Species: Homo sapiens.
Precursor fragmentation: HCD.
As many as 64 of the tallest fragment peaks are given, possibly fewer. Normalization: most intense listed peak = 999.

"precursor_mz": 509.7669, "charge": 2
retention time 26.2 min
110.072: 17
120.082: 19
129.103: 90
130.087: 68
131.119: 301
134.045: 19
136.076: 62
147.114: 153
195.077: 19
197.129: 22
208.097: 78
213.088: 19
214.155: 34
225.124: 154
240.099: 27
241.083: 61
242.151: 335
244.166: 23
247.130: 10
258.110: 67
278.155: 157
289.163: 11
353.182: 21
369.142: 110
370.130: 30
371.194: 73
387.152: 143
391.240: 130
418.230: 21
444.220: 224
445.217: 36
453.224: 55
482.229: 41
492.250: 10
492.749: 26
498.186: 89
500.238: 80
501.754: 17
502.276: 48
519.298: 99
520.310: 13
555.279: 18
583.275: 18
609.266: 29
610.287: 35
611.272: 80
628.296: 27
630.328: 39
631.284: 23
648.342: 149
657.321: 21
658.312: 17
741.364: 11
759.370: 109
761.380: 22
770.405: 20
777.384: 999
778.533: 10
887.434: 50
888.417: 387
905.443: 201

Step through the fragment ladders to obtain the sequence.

At charge 2+, a precursor m/z of 509.7669 gives a neutral mass of 1017.519 Da.

Starting from water plus a proton (19.018), the y series reads from the C-terminus:
y1 147.114: +128.096 = K
y2 278.155: +131.041 = M
y3 391.240: +113.085 = L/I
y4 519.298: +128.058 = Q
y5 648.342: +129.044 = E
y6 777.384: +129.042 = E
y7 905.443: +128.059 = Q
From the final y ion to the full peptide (MH+): 113.08 = L/I

b-ion series, N-terminus onward, starting at 1.007 (a proton):
b2 242.151: +241.144 = possibly L/I + Q
b3 371.194: +129.043 = E
b4 500.238: +129.044 = E
b5 628.296: +128.058 = Q
MH+ minus water minus the last b ion: 372.22 = a gap that this step does not resolve

The spectrum matches LQEEQLMK, whose calculated mass is 1017.516 Da. Note that the steps do not separate L from I.

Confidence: 0.99
Annotation: 129.103: y(1)-H2O; 130.087: y(1)-NH3; 147.114: y(1); 214.155: a(2); 225.124: b(2)-NH3; 240.099: QE-H2O internal; 242.151: b(2); 258.110: QE internal; 278.155: y(2); 353.182: b(3)-H2O; 369.142: QEE-H2O internal; 371.194: b(3); 387.152: QEE internal; 391.240: y(3); 444.220: y(7)-H2O(2+); 453.224: y(7)(2+); 482.229: b(4)-H2O; 500.238: b(4); 502.276: y(4)-NH3; 519.298: y(4); 610.287: b(5)-H2O; 611.272: b(5)-NH3; 628.296: b(5); 630.328: y(5)-H2O; 648.342: y(5); 759.370: y(6)-H2O; 777.384: y(6); 887.434: y(7)-H2O; 888.417: y(7)-NH3; 905.443: y(7)